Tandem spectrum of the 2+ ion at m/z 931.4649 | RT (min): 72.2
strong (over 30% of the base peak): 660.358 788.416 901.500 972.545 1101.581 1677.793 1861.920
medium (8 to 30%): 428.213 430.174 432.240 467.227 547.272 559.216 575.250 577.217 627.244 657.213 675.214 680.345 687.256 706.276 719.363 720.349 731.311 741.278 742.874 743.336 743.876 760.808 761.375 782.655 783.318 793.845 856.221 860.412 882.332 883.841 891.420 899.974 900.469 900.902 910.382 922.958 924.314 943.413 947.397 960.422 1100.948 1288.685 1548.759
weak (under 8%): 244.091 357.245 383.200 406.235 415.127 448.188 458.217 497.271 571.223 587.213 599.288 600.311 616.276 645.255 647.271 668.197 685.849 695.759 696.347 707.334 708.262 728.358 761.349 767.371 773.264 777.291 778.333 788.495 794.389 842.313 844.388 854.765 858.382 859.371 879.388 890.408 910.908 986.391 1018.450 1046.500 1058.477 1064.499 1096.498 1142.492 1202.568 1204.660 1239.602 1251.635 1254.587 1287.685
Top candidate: AIENM(ox)SVEALGALDGDLK (99%)
Molecular formula: C78H132N20O30S
Monoisotopic mass: 1860.9139 Da
Precursor mass error: +0.7 ppm
Intensity explained: 46%
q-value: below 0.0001
Precursor neutral mass: 1860.915 Da
Annotated peaks: y4 at 432.240, y5 at 547.272, y6 at 660.358, y8 at 788.416, y9 at 901.500, y10 at 972.545, y11 at 1101.581, y13 at 1287.685, y15 at 1548.759, y16 at 1677.793, b4 at 428.213, b5 at 575.250, b7 at 761.349, b12 at 1202.568, b6-NH3 at 645.255, b7-H2O at 743.336, b9-H2O at 943.413, prec-NH3++ at 922.958, prec at 1861.920, int NM(ox)SV at 448.188, y13 M+1 at 1288.685

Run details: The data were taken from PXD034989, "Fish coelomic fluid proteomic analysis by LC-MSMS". The sample was digested using trypsin. What were the spectra measured on? timsTOF Pro.